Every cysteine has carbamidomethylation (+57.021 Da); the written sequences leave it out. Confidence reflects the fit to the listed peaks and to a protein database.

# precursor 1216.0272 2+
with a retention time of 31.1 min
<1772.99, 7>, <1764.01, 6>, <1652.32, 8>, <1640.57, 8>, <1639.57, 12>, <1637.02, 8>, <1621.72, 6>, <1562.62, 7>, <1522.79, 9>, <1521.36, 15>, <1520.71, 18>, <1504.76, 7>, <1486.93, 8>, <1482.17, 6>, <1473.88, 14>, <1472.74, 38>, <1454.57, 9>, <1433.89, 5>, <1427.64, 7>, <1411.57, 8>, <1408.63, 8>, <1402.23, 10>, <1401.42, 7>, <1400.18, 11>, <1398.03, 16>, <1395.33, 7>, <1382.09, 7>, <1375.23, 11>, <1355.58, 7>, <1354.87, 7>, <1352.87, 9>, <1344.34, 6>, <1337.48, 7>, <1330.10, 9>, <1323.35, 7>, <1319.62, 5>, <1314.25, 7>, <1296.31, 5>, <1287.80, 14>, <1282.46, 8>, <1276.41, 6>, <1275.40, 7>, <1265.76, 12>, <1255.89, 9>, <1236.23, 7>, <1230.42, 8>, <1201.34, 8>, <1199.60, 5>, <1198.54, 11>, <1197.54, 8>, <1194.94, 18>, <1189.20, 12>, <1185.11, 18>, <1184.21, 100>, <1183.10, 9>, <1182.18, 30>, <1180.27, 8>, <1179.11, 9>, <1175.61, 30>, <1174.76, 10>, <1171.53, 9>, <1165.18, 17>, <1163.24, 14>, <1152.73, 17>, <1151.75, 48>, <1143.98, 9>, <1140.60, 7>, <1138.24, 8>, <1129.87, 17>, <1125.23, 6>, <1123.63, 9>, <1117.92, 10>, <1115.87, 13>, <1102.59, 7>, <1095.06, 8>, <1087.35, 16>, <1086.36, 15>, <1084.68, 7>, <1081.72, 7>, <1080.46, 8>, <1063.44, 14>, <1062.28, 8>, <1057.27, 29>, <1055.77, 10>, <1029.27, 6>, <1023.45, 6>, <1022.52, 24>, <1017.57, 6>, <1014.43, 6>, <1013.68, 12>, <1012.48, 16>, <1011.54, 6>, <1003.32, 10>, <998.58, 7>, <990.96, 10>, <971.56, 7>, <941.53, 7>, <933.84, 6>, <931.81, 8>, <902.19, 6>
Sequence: M[Oxidation]YSVNGHAFGSLPGLSM[Oxidation]CAEDR [90%]
Modifications: oxidation on M1 and oxidation on M17
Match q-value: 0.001
Species: Equus caballus
Measured neutral mass: 2430.040 Da
Stretches of unproven order: M1-F9, S11-L12, P13-R22
Ion assignments: 1063.44 b10-NH3 | 1080.46 b10 | 1151.75 y10 | 1152.73 y10 isotope | 1408.63 y13

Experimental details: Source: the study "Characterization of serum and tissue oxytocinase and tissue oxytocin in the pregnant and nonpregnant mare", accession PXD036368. Taxon: Equus caballus. Protein cleavage by trypsin. The instrument used was Orbitrap Fusion. Low-resolution MS/MS; allow 0.5 m/z on fragment masses.